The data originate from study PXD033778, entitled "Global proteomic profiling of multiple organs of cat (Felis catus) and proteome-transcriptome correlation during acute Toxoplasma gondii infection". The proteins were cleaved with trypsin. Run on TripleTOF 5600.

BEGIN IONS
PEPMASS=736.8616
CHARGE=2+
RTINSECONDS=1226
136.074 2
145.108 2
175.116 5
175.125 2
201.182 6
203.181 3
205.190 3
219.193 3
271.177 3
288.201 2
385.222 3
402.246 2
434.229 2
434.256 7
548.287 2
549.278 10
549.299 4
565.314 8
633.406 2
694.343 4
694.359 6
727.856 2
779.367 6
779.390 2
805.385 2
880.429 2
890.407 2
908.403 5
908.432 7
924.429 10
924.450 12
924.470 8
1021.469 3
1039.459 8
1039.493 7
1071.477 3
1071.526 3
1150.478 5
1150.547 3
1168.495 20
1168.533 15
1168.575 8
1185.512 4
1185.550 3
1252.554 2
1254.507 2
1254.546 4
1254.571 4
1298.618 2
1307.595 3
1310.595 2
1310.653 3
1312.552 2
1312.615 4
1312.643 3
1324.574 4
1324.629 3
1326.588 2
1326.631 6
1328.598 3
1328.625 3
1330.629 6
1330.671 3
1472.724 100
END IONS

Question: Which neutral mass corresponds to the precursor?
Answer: A neutral mass of 1471.709 Da follows from (m/z − 1.00728) × 2.

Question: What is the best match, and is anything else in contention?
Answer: (+304.21)-EDTEEYNLR
ID confidence: 99%
Competing matches: none found

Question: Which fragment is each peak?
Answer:
mz,ion
1168.495,b7-NH3
924.450,y7
549.278,b2
1039.459,y8
565.314,y4
434.256,b1
694.359,y5
779.367,b4
908.403,b5
175.116,y1
1185.512,b7
271.177,y2-NH3
1071.477,b6
1021.469,y8-H2O
385.222,y3-NH3
136.074,imm Y
727.856,precursor-H2O++
890.407,b5-H2O
288.201,y2
548.287,y4-NH3
402.246,y3
1298.618,b8
805.385,y6-H2O

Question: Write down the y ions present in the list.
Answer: y1, y2, y3, y4, y5, y7 and y8.

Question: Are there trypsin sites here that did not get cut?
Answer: No site was missed.

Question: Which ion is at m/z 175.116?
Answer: m/z 175.116 = y1; the last residue (R), charge 1+.

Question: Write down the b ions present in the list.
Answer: b1, b2, b4, b5, b6, b7 and b8.